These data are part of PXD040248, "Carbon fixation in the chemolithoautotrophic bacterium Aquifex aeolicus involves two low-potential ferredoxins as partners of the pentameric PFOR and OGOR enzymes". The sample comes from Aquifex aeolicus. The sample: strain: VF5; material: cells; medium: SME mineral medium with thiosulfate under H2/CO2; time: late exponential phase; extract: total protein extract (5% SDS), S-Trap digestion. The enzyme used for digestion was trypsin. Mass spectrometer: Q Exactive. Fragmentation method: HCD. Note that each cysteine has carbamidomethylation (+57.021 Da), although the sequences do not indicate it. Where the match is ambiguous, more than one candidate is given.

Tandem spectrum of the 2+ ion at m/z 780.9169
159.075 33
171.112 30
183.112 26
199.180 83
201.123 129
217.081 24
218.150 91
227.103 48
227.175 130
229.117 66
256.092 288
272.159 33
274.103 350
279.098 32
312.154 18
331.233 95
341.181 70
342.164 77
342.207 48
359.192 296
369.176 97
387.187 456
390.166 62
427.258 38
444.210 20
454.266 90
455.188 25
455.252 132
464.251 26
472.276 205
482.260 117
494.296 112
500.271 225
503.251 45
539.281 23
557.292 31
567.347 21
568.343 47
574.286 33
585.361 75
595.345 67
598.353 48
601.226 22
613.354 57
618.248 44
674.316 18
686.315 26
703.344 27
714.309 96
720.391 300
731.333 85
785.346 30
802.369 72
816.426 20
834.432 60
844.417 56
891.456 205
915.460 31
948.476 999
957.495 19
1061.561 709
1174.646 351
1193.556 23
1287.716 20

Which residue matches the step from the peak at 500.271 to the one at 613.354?
The gap comes to 113.083. The residue that fits is leucine or isoleucine (L/I), residue mass 113.084.

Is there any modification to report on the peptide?
None to report.

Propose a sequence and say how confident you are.
  GTDILLGGNPEYLAK | confident

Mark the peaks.
948.476 is y9; 1061.561 is y10; 387.187 is b4; 1174.646 is y11; 274.103 is b3; 720.391 is y6; 359.192 is a4; 256.092 is b3-18; 500.271 is b5; 472.276 is a5; 891.456 is y8; 227.175 is IL internal; 201.123 is y2-17; 482.260 is b5-18; 494.296 is y4; 369.176 is b4-18; 331.233 is y3; 218.150 is y2; 199.180 is IL-28 internal; 585.361 is a6; 595.345 is b6-18; 229.117 is DI internal; 390.166 is PEY internal; 834.432 is y7; 613.354 is b6; 227.103 is PE internal; 503.251 is PEYL internal; 574.286 is PEYLA internal; 159.075 is b2; 171.112 is LG internal; 217.081 is TD internal; 816.426 is y7-18

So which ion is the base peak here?
m/z 948.476 corresponds to y9, i.e. the last 9 residues (GGNPEYLAK), charge 1+.

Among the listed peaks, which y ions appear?
y2, y3, y4, y6, y7, y8, y9, y10 and y11.